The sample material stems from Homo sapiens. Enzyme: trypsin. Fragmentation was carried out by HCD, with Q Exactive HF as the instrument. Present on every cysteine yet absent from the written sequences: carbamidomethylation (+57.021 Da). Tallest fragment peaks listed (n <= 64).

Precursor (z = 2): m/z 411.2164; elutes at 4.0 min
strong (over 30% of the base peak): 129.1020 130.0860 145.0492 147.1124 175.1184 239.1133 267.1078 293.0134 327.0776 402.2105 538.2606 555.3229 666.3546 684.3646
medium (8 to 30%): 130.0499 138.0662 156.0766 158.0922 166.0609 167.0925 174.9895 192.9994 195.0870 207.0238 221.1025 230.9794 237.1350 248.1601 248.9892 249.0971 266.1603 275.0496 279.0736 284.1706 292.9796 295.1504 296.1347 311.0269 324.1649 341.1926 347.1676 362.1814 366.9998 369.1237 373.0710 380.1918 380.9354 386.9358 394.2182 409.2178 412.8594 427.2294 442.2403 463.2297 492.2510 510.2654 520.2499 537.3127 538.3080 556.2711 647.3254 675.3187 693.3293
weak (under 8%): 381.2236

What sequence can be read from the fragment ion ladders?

The precursor sits at m/z 411.2164 with charge 2+, so the neutral mass is 820.418 Da.

y series, reading in from the C-terminus, initial value water plus a proton (19.018):
y1 147.1124: +128.0946 = K
y2 284.1706: +137.0582 = H
y3 341.1926: +57.0220 = G
y4 442.2403: +101.0477 = T
y5 555.3229: +113.0826 = L/I
y6 684.3646: +129.0417 = E
Subtracting the last y ion from MH+: 137.06 = H

b ladder from the N-terminus, baseline proton = 1.007:
b2 267.1078: +266.1005 = maybe E + H; order not shown
b3 380.1918: +113.0840 = L/I
b5 538.2606: +158.0688 = maybe A + S, or G + T; order not shown
b6 675.3187: +137.0581 = H
MH+ less water exceeds the last b ion by 128.10, corresponding to K

The matched peptide reads HELTGHK and has a calculated mass of 820.419 Da. The steps do not tell L from I, so the letters chosen there are not shown by the ladders.

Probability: 0.99
Peaks accounted for: 129.1020 = y1-H2O; 130.0860 = y1-NH3; 147.1124 = y1; 167.0925 = internal GH-CO; 195.0870 = internal GH; 239.1133 = a2; 249.0971 = b2-H2O; 266.1603 = y2-H2O; 267.1078 = b2; 284.1706 = y2; 296.1347 = internal TGH; 324.1649 = y3-NH3; 341.1926 = y3; 362.1814 = b3-H2O; 380.1918 = b3; 402.2105 = parent-H2O++; 409.2178 = internal LTGH; 442.2403 = y4; 463.2297 = b4-H2O; 510.2654 = a5; 520.2499 = b5-H2O; 537.3127 = y5-H2O; 538.2606 = b5; 555.3229 = y5; 647.3254 = a6; 666.3546 = y6-H2O; 675.3187 = b6; 684.3646 = y6